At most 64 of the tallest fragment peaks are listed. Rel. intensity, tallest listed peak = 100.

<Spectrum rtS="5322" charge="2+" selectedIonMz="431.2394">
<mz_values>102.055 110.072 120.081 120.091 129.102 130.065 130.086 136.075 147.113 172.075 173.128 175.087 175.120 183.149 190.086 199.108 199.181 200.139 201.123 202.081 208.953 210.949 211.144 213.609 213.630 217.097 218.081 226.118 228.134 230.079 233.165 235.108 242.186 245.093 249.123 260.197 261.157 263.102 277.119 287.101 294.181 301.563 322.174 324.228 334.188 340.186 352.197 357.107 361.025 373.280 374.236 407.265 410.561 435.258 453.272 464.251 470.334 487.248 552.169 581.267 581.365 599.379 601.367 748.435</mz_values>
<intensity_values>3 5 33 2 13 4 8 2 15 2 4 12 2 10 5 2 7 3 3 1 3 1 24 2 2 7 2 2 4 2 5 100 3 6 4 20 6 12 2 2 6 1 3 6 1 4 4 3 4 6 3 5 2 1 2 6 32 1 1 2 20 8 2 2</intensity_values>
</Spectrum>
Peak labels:
y1 147.113
y2 260.197
y3 373.280
y4 470.334
y5 599.379
b2 263.102
y1-H2O 129.102
y1-NH3 130.086
y2-H2O 242.186
y5-H2O 581.365
b2-H2O 245.093
a2 235.108
int(PL-CO) 183.149
int(PL) 211.144
int(FE-CO) 249.123
int(FE) 277.119
int(EPL-H2O) 322.174
int(PLI) 324.228
int(EPL) 340.186
int(EPLI) 453.272
imm(E) 102.055
imm(F) 120.081
Candidate peptides: {"DFEPLIK": "99%"}
Mods: none | Precursor mass error: -0.1 ppm | Explained intensity: 71% | Cleavages seen: 5 of 6 | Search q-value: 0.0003 | Measured neutral mass: 860.464 Da | Stretches of unproven order: D1-F2

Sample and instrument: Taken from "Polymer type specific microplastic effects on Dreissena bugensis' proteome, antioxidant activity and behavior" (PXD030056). Species sampled: Dreissena rostriformis bugensis. Quagga mussels (Dreissena bugensis) were exposed for nine days to microplastic particles of polyamide, polyethylene terephthalate, polystyrene or polylactic acid, or to ground mussel shell as a natural particle control. Behaviour, antioxidant enzyme activity and the digestive gland proteome were compared between exposure groups. The sample: material: digestive gland. Enzyme used for proteolysis: trypsin. Tandem mass spectra were obtained on Q Exactive HF-X.